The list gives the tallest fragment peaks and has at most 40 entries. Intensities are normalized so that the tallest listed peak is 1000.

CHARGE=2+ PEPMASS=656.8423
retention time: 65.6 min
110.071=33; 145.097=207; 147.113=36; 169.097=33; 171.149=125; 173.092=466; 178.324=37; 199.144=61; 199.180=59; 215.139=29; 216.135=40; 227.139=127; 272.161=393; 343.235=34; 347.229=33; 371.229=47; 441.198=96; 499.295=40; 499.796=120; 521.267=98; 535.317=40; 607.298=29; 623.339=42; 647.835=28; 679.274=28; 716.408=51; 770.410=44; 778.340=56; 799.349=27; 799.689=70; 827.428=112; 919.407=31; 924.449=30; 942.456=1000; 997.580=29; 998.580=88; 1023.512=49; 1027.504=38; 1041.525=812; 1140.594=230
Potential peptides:
1. TAVVDGFFETVK: 99%
Modifications: none; Monoisotopic mass: 1311.6711 Da; Bonds covered: 8 of 11; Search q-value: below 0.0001; Observed mass: 1311.670 Da; Specificity: one end was not made by the enzyme; Order not shown by the fragments: T1-A2, F8-E9, T10-V11
Ion assignments:
a_2	145.097
y_1	147.113
internal-VV-CO	171.149
b_2	173.092
internal-VV	199.144
b_3	272.161
a_4	343.235
y_3	347.229
b_4	371.229
y_9++	521.267
y_5	623.339
prec-H2O++	647.835
y_6	770.410
y_7	827.428
y_8-H2O	924.449
y_8	942.456
y_9-H2O	1023.512
y_9	1041.525
y_10	1140.594

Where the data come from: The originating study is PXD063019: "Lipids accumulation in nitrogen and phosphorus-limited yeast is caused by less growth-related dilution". Organisms in this study: Yarrowia lipolytica and Rhodotorula toruloides. Sample details: strain: IFO0880; material: cells; method: label-free data-dependent acquisition, Orbitrap Fusion Lumos. The digest was prepared with trypsin. Peptide fragmentation: HCD.